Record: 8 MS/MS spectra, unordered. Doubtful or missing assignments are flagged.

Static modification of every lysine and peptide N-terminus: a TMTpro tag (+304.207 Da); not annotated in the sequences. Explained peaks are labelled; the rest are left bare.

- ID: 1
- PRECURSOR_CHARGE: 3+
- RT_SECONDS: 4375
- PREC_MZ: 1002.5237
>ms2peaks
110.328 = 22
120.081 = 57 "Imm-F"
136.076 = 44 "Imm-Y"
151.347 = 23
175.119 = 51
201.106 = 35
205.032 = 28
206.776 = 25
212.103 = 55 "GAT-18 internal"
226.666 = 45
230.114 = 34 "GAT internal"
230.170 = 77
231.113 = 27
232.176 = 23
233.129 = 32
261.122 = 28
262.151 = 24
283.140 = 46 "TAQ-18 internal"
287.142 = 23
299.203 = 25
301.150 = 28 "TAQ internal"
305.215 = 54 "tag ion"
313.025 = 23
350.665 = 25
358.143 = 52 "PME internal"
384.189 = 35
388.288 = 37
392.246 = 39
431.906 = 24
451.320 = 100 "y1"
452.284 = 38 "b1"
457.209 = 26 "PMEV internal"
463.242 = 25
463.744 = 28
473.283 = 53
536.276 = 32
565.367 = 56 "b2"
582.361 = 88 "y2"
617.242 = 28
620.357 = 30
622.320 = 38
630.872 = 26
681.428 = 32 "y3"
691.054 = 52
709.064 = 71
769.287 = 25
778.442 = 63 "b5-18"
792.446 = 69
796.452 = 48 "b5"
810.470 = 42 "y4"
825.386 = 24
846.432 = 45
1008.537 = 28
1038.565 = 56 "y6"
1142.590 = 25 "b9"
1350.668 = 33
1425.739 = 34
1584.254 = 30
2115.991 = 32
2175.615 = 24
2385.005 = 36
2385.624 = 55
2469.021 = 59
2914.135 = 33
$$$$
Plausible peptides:
1) FISGSM[Oxidation]AGATAQTFIYPMEVMK via the M+1 peak	very likely
Backbone bonds with an ion: 9 of 21
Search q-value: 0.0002
Protein: Mitochondrial adenyl nucleotide antiporter SLC25A24 (SLC25A24, Q6NUK1)
Residues whose order the peaks leave open: S3-S5, M6-A9, T10-Y16, P17-M18

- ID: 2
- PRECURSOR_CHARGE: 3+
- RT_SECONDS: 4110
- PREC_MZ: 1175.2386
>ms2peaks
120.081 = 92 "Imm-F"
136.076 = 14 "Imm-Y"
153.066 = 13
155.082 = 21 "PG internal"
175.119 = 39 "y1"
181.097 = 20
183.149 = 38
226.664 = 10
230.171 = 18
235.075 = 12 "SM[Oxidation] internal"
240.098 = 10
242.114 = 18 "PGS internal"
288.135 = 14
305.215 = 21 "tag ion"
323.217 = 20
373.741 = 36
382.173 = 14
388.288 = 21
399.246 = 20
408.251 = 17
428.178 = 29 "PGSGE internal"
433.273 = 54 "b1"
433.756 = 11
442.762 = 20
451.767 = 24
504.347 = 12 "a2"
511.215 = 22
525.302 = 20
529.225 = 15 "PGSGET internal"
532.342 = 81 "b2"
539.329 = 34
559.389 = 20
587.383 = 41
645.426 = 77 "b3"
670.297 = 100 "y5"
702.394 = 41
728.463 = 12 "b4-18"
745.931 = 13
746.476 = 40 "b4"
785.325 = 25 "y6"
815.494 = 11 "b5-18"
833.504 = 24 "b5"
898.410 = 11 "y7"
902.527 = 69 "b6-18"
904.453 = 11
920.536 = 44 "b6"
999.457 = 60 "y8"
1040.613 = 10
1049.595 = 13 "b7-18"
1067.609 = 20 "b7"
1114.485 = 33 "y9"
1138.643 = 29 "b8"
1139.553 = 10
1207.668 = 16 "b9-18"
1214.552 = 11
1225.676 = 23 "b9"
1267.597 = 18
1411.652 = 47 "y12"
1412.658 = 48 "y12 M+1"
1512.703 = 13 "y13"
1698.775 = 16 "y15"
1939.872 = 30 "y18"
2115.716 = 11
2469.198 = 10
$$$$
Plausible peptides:
1) QVLTSSFASM[Oxidation]PLPGSGETPTVDTIDSYMNR via the M+2 peak	near certain
Backbone bonds with an ion: 19 of 29
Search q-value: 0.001
Protein: High mobility group protein 20A (HMG20A, Q9NP66)
Residues whose order the peaks leave open: M10-L12, P13-S15, G16-E17, P19-V21, S26-N29

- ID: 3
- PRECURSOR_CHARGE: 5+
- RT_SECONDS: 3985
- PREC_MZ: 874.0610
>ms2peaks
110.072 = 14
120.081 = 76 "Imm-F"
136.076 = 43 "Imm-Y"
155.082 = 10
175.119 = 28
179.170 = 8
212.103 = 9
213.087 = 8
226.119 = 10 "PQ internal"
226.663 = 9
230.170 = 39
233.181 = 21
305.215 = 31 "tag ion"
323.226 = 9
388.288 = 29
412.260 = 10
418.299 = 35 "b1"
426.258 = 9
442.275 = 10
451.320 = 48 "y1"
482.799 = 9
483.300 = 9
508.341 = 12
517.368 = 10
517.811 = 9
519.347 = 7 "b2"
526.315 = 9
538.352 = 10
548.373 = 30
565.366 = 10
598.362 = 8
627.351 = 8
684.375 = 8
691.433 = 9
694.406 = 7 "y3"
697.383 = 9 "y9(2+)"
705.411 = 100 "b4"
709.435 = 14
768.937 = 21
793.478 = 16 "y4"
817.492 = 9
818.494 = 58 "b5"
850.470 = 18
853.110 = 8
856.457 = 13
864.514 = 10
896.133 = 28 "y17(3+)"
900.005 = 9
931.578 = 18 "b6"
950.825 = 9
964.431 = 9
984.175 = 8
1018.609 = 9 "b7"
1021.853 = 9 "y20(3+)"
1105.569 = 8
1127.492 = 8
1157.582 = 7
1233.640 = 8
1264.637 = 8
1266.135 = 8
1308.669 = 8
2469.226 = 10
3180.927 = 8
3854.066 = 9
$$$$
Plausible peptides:
1) ITADLLSN[Deamidated]GIDVYPQKEFDEDSEDRLVNEK	toss-up
2) ITADLLSNGIDVYPQKEFDEDSEDRLVNEK via the M+1 peak	long shot
Protein: Septin-9 (SEPTIN9, Q9UHD8)

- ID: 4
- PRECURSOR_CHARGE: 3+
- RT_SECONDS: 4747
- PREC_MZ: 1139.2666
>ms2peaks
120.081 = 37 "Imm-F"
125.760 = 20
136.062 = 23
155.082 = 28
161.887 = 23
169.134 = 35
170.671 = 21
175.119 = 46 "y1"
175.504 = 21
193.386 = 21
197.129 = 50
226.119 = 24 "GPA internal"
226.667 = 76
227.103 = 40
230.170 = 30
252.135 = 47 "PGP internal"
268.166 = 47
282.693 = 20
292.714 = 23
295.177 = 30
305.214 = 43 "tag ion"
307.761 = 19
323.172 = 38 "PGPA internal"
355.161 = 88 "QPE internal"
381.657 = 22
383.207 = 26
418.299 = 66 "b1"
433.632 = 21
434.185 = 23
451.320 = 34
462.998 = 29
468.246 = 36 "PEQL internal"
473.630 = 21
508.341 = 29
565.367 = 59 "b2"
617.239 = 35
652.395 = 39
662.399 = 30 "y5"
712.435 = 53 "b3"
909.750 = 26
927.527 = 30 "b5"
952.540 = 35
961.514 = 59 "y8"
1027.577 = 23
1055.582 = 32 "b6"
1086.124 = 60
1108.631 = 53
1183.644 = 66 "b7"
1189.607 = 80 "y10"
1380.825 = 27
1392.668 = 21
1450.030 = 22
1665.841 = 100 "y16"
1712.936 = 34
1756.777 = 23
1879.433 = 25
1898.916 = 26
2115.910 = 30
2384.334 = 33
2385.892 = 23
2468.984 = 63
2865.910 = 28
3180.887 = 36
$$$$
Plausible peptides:
1) LFFSQQQPEQLVPGPGPAPMPSDFQVLR via the M+1 peak	very likely
Backbone bonds with an ion: 11 of 27
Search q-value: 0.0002
Protein: GDH/6PGL endoplasmic bifunctional protein (H6PD, O95479)
Residues whose order the peaks leave open: S4-Q5, P8-V12, P13-A18, P19-M20, P21-D23, F24-L27

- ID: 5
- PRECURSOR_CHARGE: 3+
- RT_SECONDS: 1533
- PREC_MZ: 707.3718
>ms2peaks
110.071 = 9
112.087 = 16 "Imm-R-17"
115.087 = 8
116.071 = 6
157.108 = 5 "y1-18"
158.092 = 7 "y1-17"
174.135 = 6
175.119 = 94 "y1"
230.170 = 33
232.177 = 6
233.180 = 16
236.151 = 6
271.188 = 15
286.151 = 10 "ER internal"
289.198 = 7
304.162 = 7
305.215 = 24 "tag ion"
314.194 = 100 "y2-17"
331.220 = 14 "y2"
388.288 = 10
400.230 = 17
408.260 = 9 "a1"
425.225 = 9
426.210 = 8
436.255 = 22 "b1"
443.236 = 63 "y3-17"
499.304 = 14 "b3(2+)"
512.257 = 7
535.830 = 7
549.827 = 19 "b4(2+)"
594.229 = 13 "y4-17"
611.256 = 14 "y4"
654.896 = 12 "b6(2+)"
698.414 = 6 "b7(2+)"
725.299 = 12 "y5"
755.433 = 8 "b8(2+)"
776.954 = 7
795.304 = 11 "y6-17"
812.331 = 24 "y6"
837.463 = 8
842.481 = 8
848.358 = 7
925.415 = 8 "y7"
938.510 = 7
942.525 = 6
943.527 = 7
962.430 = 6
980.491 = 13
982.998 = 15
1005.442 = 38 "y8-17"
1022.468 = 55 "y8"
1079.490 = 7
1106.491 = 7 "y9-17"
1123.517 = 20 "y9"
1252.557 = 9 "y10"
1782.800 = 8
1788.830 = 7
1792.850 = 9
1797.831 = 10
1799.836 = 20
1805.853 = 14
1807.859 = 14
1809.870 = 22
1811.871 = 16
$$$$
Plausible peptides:
1) MKETPLSNC[Trioxidation]ERR	very likely
Backbone bonds with an ion: 10 of 11
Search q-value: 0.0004
Protein: Exosome complex component RRP45 (EXOSC9, Q06265)
Residues whose order the peaks leave open: C9-E10

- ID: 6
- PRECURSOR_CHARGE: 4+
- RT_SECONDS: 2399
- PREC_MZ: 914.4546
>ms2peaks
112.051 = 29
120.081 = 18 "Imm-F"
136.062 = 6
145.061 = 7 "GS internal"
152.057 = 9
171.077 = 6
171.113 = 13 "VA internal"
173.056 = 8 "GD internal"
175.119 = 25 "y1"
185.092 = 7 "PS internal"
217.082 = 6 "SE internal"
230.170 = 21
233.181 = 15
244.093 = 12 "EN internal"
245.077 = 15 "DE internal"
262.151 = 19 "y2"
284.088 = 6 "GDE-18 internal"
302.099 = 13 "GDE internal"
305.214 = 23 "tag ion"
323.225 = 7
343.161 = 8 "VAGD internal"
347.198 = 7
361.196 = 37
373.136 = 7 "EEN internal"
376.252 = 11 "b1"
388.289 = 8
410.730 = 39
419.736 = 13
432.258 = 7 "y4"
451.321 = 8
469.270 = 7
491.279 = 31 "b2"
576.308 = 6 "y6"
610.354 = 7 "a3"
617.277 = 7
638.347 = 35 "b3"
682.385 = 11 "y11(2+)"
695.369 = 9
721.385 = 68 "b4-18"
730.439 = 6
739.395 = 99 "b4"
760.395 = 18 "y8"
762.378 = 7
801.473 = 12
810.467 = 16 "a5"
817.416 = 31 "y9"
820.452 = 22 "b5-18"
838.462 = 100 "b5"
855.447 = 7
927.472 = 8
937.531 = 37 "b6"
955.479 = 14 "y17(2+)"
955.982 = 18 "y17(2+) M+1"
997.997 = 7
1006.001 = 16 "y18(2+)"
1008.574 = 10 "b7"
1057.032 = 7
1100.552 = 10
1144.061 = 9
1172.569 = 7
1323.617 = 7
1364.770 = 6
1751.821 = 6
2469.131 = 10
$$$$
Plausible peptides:
1) ADFTVVAGDEGSSTTGGSSEENKGPSGSAVSR via the M+3 peak	near certain
Backbone bonds with an ion: 16 of 31
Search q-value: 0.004
Protein: DNA ligase 3 (LIG3, P49916)
Residues whose order the peaks leave open: G8-T14, G16-E21, N22-K23, P25-S26, G27-S28, A29-V30

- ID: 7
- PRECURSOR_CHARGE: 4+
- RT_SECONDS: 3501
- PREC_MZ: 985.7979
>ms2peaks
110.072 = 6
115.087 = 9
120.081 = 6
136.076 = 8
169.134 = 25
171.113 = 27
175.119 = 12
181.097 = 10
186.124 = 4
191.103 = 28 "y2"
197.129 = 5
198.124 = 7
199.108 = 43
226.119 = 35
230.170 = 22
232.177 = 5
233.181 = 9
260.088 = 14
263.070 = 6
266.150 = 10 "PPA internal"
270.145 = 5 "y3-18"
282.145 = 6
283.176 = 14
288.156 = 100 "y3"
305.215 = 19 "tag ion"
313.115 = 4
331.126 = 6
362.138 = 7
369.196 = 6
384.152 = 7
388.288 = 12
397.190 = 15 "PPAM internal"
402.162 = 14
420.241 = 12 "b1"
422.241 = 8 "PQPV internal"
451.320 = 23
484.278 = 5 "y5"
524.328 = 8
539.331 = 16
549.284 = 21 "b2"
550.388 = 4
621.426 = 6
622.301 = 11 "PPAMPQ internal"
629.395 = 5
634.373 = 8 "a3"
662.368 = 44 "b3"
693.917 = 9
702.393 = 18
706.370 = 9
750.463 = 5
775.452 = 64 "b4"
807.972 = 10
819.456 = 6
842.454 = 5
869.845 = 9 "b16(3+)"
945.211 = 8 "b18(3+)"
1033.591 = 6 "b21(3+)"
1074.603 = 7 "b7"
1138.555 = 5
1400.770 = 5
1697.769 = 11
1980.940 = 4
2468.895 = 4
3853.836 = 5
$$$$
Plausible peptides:
1) DEILPTTPISEQKGGKPEPPAMPQPVPTA via the M+2 peak	likely
2) DEILPTTPISEQKGGKPEPPAMPQ[Deamidated]PVPTA via the M+1 peak	long shot
Protein: Small ribosomal subunit protein uS3 (RPS3, P23396)

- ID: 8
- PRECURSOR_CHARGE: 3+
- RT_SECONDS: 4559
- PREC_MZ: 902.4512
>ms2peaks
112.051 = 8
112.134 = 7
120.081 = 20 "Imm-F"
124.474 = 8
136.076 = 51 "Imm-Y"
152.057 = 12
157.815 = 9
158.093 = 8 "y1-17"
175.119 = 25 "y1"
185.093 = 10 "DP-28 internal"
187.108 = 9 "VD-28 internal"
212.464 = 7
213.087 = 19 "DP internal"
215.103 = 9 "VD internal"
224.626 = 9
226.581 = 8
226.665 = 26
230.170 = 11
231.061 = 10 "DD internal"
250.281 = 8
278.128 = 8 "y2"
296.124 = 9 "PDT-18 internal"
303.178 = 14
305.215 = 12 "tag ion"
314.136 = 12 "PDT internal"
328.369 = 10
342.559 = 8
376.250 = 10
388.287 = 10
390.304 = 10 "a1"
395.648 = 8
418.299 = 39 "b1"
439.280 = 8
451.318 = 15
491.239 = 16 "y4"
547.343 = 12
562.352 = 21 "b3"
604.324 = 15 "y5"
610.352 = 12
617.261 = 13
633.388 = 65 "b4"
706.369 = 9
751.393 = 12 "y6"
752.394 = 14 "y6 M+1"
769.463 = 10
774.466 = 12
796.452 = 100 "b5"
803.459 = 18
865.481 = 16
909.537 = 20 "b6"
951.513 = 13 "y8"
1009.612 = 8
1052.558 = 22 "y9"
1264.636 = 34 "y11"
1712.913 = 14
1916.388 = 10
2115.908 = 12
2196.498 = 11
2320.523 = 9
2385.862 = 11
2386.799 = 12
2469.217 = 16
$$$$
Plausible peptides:
1) LSGAYLVDDSDPDTSLFINVCR via the M+1 peak	near certain
Backbone bonds with an ion: 13 of 21
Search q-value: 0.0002
Protein: Cation-independent mannose-6-phosphate receptor (IGF2R, P11717)
Residues whose order the peaks leave open: S2-G3, V7-D11, P12-D13, S15-L16, N19-V20

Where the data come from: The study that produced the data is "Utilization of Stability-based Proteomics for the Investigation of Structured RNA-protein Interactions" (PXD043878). Species of origin: Homo sapiens. The sample: strain: LNCaP; material: nuclear lysate. enzyme=trypsin. Acquired on Orbitrap Exploris 480 with HCD.